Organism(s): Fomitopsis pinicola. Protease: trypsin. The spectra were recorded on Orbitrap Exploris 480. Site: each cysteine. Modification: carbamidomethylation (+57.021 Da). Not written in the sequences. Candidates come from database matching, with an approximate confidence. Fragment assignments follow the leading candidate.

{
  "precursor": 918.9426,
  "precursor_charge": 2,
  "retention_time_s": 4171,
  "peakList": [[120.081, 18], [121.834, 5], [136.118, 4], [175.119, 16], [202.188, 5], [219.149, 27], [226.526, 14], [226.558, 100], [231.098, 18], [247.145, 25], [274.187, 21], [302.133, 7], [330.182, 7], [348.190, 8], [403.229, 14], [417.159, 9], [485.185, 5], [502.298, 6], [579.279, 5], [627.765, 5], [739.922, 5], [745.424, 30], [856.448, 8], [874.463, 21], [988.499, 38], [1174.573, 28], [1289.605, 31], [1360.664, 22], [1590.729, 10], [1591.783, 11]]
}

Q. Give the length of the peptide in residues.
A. 16 residues in total.

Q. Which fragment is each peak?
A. 120.081 is immonium F; 175.119 is y1; 219.149 is a2; 231.098 is internal TE; 247.145 is b2; 274.187 is y2; 302.133 is internal TEA; 330.182 is b3-H2O; 348.190 is b3; 403.229 is y3; 417.159 is internal TEAD; 502.298 is y4; 579.279 is y10-NH3^2; 745.424 is y7; 856.448 is y8-H2O; 874.463 is y8; 988.499 is y9; 1174.573 is y10; 1289.605 is y11; 1360.664 is y12; 1590.729 is y14

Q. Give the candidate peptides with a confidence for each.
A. {"VFTEADWNEGSVVEVR": "99%"}

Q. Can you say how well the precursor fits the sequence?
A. The expected m/z is 918.9418, making the error +0.9 ppm.

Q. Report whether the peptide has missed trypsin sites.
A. None were missed.